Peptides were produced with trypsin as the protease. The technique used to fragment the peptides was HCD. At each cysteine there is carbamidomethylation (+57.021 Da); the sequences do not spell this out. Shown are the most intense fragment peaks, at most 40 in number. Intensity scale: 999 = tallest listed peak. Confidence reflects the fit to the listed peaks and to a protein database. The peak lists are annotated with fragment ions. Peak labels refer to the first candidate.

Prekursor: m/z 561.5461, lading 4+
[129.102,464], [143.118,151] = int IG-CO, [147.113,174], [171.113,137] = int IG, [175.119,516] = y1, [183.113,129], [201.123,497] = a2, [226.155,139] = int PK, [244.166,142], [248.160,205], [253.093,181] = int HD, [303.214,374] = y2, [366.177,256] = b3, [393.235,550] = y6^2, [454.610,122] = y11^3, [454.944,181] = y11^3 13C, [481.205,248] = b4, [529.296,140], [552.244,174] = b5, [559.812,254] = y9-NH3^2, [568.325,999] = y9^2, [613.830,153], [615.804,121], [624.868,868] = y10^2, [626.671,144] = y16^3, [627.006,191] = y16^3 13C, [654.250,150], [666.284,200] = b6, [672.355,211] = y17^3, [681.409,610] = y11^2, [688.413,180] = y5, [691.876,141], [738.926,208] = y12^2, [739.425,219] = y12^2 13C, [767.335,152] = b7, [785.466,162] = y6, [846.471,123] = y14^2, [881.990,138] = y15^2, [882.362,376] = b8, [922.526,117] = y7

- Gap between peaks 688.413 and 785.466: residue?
  Measured gap 97.053 versus residue mass 97.053: a match to proline (P).

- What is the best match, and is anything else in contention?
  DLHDANTDLIGRHPKQEKR
Assignment confidence: 0.99